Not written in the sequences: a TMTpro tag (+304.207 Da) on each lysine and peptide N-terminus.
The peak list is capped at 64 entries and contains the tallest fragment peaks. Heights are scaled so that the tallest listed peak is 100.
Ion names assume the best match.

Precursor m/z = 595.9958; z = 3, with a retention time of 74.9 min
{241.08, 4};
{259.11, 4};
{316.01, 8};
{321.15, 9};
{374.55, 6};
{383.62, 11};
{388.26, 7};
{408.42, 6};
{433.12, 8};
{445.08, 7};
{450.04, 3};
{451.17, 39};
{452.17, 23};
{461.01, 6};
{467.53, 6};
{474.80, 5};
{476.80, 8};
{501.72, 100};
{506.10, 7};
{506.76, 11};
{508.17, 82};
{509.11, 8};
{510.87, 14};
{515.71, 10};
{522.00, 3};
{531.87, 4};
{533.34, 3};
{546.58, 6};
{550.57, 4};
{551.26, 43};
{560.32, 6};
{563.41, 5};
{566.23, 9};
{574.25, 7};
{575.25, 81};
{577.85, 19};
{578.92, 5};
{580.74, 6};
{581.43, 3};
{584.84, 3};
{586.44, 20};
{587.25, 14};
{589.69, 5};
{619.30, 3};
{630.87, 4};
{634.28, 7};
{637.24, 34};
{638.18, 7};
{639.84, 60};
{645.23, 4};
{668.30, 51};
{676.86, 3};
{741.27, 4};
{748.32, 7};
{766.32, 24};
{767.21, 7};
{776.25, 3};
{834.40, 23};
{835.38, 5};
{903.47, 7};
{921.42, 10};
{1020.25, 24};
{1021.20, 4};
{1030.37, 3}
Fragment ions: y(1) 451.17, y(2) 508.17, y(3) 637.24, y(4) 766.32, y(4)(2+) 383.62, y(6)(2+) 476.80, y(7)(2+) 533.34, b(3) 634.28, b(5) 834.40, b(6) 921.42, b(7)(2+) 510.87, b(8)(2+) 575.25, b(9)(2+) 639.84, b(10)(2+) 668.30, y(3)-H2O 619.30, y(4)-H2O 748.32, b(7)-H2O(2+) 501.72, b(8)-H2O(2+) 566.23, y(2)+i 509.11, y(3)+i 638.18, y(4)+i 767.21, b(5)+i 835.38
Suggested sequence: DDVSISVEEGK, probability 99%
Theoretical neutral mass: 1784.9653 Da; Matched intensity: 64%; Bond coverage: 8 of 10; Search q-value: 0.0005; Taxon: Homo sapiens; Observed mass: 1784.966 Da

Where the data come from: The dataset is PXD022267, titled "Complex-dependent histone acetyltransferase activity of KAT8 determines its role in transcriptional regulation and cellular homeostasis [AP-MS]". organism=Homo sapiens. Conditions of this sample: strain: THP-1; material: cells, anti-FLAG immunoprecipitate; treatment: anti-FLAG pull-down; mixed bait: parental, FLAG-KANSL2, FLAG-KANSL3, FLAG-KAT8. Digest: trypsin. The mass spectrometer used was Orbitrap Fusion Lumos, with CID as the fragmentation method. Fragment masses are of low resolution, good to about 0.5 m/z.